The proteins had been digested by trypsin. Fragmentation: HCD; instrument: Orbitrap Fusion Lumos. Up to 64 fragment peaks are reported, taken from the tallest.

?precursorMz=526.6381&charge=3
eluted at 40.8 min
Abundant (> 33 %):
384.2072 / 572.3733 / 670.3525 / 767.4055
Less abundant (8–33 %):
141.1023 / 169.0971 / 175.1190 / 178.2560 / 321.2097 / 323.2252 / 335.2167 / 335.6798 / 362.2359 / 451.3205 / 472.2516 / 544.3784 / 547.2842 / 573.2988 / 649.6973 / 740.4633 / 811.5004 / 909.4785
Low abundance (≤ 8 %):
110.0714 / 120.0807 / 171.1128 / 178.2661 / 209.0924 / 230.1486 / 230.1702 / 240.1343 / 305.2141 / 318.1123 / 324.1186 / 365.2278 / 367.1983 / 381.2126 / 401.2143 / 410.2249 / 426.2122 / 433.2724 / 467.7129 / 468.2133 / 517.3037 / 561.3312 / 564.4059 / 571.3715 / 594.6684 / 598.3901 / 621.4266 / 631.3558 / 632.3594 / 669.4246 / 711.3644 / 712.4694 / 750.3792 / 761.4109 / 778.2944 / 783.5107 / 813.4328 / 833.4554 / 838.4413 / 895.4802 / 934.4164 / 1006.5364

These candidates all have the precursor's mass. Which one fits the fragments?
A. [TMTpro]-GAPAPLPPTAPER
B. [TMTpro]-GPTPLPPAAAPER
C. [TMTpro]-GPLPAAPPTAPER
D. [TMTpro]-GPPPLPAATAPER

[TMTpro]-GPLPAAPPTAPER, labeled C. The b and y ion matches total 11 for A, 5 for B, 16 for C and 5 for D.

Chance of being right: 99%
Assigned peaks: 572.3733 is b3+, 767.4055 is y7+, 670.3525 is y6+, 384.2072 is y7++, 335.6798 is y6++, 740.4633 is b5+, 362.2359 is b1+, 544.3784 is a3+, 169.0971 is int(PA), 811.5004 is b6+, 175.1190 is y1+, 573.2988 is y5+, 472.2516 is y4+, 909.4785 is y9+, 141.1023 is int(PA-CO), 838.4413 is y8+, 240.1343 is int(PAA), 401.2143 is y3+, 712.4694 is a5+, 305.2141 is whole tag, 783.5107 is a6+, 750.3792 is y7-NH3+, 1006.5364 is y10+, 367.1983 is int(APPT), 669.4246 is b4+